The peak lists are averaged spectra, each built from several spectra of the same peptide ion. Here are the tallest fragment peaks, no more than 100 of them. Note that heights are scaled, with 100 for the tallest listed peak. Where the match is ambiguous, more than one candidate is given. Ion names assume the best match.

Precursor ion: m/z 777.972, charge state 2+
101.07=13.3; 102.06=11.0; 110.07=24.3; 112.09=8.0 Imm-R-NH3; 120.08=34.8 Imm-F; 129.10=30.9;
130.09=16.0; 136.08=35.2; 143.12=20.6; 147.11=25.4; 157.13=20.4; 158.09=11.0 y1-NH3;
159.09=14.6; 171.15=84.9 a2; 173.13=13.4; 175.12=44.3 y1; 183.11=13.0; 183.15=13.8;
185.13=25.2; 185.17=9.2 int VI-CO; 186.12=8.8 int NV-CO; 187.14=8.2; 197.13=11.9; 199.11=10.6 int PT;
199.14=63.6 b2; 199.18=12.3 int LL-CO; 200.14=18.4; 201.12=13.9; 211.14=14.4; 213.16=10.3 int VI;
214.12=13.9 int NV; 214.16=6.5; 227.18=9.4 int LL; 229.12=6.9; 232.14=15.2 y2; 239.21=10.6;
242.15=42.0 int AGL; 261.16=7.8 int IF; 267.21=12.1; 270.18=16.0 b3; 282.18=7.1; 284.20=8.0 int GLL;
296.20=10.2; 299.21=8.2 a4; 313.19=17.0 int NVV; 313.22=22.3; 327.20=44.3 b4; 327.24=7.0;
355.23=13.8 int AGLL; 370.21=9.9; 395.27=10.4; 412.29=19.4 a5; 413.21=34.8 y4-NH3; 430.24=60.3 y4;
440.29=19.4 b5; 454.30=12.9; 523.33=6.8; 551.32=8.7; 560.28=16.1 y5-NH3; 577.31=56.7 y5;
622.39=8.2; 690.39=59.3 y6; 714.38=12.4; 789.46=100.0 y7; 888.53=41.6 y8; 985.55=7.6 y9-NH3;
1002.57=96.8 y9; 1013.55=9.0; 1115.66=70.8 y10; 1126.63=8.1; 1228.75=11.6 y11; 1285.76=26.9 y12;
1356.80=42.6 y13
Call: VVAGLLNVVIFPTGR - 99%
Protein match: Acyl-coenzyme A dehydrogenase (fadE, Q47146); Position in protein: 667-681; Protein's organism: Escherichia coli

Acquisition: Sample: Escherichia coli. Precursor fragmentation: HCD.